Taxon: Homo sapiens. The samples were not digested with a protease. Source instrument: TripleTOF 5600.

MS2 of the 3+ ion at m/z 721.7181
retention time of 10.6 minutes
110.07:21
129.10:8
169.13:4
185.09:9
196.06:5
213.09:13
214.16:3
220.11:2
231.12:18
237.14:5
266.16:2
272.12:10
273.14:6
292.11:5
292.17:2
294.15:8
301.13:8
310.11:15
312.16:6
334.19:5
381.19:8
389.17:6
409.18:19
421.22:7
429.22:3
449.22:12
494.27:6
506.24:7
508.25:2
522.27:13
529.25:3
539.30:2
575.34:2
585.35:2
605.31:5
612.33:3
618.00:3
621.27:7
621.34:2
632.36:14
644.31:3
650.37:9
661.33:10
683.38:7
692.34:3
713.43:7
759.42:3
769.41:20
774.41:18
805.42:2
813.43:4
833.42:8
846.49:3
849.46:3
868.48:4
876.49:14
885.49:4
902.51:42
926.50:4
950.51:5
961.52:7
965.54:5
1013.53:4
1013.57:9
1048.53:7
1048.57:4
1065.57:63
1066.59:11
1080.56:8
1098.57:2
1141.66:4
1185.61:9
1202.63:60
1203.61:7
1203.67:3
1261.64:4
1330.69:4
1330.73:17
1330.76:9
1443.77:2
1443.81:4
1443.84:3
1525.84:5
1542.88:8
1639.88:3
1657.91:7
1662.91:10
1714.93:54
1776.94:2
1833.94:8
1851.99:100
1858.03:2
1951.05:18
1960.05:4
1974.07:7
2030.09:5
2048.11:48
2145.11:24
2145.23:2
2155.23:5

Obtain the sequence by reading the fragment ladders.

Since the precursor at m/z 721.7181 has charge 3+, its neutral mass is 2162.132 Da.

Stepping through the y ions from the C-terminus, beginning from water plus a proton (19.018):
y 661.33: +642.31 = an open gap
y 774.41: +113.08 = L/I
y 902.51: +128.10 = K
y 1065.57: +163.06 = Y
y 1202.63: +137.06 = H
y 1330.73: +128.10 = K
y 1443.81: +113.08 = L/I
y 1542.88: +99.07 = V
y 1657.91: +115.03 = D
y 1714.93: +57.02 = G
y 1851.99: +137.06 = H
y 1951.05: +99.06 = V
y 2048.11: +97.06 = P
From the final y ion to the whole peptide (MH+): 115.03 = D

In the b series, reading runs from the N-terminus and begins at a proton (1.007):
b2 213.09: +212.08 = tentatively D + P, order unknown
b3 312.16: +99.07 = V
b4 449.22: +137.06 = H
b5 506.24: +57.02 = G
b6 621.27: +115.03 = D
b8 833.42: +212.15 = tentatively L/I + V, order unknown
b9 961.52: +128.10 = K
b10 1098.57: +137.05 = H
b11 1261.64: +163.07 = Y
b 1974.07: +712.43 = an open gap
From the last b ion to the whole peptide (MH+, less water): 171.06 = tentatively G + N, order unknown

Across the two ladders, b 1974.07 to the complement of y 661.33: 471.25 = an open gap

Putting the steps together: DPVHGDVLKHYKL<gap 471.25><gap 171.06>. This is not a full sequence. Leu and Ile weigh the same, so both are written L.

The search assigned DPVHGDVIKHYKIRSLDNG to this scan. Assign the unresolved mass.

- RSLD: calculated 471.244, observed 471.25
- NG: calculated 171.064, observed 171.06
The whole peptide comes to 2162.123 Da, against 2162.132 measured.

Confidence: very high
Peak identities:
immonium H: 110.07
a2: 185.09
b2: 213.09
int VH: 237.14
int GDV: 272.12
int HY-CO: 273.14
int YK: 292.17
b3-H2O: 294.15
int HY: 301.13
int HGD: 310.11
b3: 312.16
int PVH: 334.19
int VHGD: 409.18
a4: 421.22
int KHY: 429.22
b4: 449.22
b5: 506.24
int PVHGDV: 605.31
y16 3+: 618.00
b6: 621.27
y6-NH3: 644.31
y6: 661.33
y18 3+: 683.38
y7: 774.41
a8: 805.42
b8: 833.42
y15-NH3 2+: 849.46
y8-NH3: 885.49
y8: 902.51
y16 2+: 926.50
b9: 961.52
y9-NH3: 1048.53
y9: 1065.57
y9 M+1: 1066.59
b10-H2O: 1080.56
b10: 1098.57
y10-NH3: 1185.61
y10: 1202.63
b11: 1261.64
y11: 1330.73
y12: 1443.81
y13-NH3: 1525.84
y13: 1542.88
y14-H2O: 1639.88
y14: 1657.91
y15: 1714.93
y16: 1851.99
y17: 1951.05
b17: 1974.07
y18-H2O: 2030.09
y18: 2048.11